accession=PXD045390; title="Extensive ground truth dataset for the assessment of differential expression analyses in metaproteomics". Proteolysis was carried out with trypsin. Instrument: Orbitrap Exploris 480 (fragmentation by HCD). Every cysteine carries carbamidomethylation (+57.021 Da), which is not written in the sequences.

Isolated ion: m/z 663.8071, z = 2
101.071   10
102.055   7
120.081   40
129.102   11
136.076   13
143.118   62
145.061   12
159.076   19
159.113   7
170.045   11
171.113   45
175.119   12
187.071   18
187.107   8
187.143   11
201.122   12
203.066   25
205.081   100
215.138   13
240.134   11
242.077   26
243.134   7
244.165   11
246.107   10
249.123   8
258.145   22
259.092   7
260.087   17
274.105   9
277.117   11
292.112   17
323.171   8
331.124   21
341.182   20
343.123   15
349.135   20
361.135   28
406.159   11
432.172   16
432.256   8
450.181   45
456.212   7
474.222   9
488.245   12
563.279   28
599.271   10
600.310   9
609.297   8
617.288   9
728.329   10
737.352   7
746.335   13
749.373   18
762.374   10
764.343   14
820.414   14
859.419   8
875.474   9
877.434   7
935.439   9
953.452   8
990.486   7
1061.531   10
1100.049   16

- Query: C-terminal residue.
  Alanine, symbol A.

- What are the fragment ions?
  205.081 y(2), 292.112 y(3), 349.135 y(4), 450.181 y(5), 171.113 b(2), 258.145 b(3), 764.343 b(7), 877.434 b(8), 187.071 y(2)-H2O, 274.105 y(3)-H2O, 331.124 y(4)-H2O, 432.172 y(5)-H2O, 240.134 b(3)-H2O, 341.182 b(4)-H2O, 488.245 b(5)-H2O, 617.288 b(6)-H2O, 746.335 b(7)-H2O, 859.419 b(8)-H2O, 143.118 a(2), 145.061 internal GS, 159.076 internal TG, 187.143 internal LT-CO, 201.122 internal LS, 203.066 internal SD, 215.138 internal LT, 242.077 internal GSD-H2O, 243.134 internal EL, 246.107 internal TGS, 249.123 internal TF, 259.092 internal EE, 260.087 internal GSD, 277.117 internal FE, 361.135 internal TGSD, 406.159 internal FEE, 102.055 immonium E, 120.081 immonium F

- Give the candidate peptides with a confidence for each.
  1. GLSTFEELTGSDA - 0.99

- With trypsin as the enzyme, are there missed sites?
  None.